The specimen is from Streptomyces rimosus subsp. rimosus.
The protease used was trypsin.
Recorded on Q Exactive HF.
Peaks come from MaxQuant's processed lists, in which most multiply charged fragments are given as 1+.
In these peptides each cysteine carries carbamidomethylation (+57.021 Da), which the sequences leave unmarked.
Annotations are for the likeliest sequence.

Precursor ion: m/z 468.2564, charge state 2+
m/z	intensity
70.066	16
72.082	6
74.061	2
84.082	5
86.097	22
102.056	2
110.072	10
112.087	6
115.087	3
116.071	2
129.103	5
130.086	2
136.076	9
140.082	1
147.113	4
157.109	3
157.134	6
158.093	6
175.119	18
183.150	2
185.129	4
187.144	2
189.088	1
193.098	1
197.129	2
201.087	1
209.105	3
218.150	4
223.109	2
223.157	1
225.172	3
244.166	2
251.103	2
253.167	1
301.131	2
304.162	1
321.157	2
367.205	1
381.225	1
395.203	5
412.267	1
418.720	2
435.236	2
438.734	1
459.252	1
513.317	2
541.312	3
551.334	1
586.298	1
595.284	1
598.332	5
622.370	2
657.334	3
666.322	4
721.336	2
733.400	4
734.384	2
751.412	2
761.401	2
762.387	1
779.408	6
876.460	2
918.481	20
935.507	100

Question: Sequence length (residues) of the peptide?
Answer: Length: 8 residues.

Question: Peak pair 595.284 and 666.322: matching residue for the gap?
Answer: The step is 71.038; alanine (A) has residue mass 71.037 and matches it.

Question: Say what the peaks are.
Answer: 175.119 y(1), 395.203 y(3), 595.284 y(5), 666.322 y(6), 779.408 y(7), 412.267 b(4), 541.312 b(5), 598.332 b(6), 761.401 b(7), 157.109 y(1)-H2O, 158.093 y(1)-NH3, 321.157 y(2)-NH3, 762.387 y(7)-NH3, 253.167 b(2)-NH3, 513.317 a(5), 733.400 a(7), 459.252 p-H2O^2+, 935.507 p, 86.097 imm. L/I, 102.056 imm. E, 112.087 imm. R-NH3, 136.076 imm. Y

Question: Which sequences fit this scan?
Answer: RLAAEGYR
Confidence: 0.99

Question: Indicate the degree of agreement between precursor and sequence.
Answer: Theoretical m/z = 468.2565, thus error = -0.2 ppm.

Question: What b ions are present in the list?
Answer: b4, b5, b6 and b7.

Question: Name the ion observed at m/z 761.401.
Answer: The peak at m/z 761.401 comes from b(7), that is, the first 7 residues (RLAAEGY), charge 1+.